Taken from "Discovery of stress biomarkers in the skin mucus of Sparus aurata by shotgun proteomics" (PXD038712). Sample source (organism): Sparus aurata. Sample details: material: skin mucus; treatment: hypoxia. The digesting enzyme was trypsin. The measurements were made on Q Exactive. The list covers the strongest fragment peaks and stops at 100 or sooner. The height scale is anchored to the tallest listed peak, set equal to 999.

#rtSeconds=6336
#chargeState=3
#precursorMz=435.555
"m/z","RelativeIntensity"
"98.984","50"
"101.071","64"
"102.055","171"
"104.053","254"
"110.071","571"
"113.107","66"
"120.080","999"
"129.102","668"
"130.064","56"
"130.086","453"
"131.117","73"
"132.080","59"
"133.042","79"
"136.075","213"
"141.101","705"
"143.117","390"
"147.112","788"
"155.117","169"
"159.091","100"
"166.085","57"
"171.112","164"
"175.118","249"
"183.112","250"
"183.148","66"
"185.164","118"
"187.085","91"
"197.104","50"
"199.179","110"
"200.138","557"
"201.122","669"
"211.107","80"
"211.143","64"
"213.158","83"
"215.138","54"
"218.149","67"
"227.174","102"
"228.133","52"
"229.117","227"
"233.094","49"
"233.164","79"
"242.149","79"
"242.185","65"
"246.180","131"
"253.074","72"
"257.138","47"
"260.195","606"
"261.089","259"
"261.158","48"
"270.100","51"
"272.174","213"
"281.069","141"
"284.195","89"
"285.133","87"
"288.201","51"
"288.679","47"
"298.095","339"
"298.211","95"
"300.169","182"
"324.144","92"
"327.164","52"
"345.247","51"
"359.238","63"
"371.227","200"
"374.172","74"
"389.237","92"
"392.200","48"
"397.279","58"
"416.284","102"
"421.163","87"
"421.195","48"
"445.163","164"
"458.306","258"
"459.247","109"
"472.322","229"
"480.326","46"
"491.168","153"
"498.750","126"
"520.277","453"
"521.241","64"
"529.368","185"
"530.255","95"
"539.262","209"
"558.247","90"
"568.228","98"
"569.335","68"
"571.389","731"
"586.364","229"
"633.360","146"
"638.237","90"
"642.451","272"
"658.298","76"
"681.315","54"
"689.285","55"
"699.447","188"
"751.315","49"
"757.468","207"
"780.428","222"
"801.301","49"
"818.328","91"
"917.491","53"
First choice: NIC[Carbamidomethyl]HFIMEIK (very strong)
Modifications: carbamidomethylation on C3; Molecular formula: C58H93N15O15S2; Calculated mass: 1303.6417 Da; Cleavages seen: 8 of 9; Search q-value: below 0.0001; Taxon: Sparus aurata; Residues whose order the peaks leave open: N1-I2
Peak labels:
Imm-E	102.06
Imm-M	104.05
Imm-H	110.07
Imm-F	120.08
y1-H2O	129.10
y1-NH3	130.09
Imm-C(cam)	133.04
y1	147.11
a2	200.14
b2-NH3	211.11
b2	228.13
y2-H2O	242.19
y2	260.20
y3-H2O	371.23
int. IME	374.17
y3	389.24
int. FIM	392.20
int. C[Carbamidomethyl]HF	445.16
y7 2+	459.25
y4	520.28
int. FIME	521.24
y8-H2O 2+	530.26
y8 2+	539.26
int. IC[Carbamidomethyl]HF	558.25
y5	633.36
y6	780.43
y7	917.49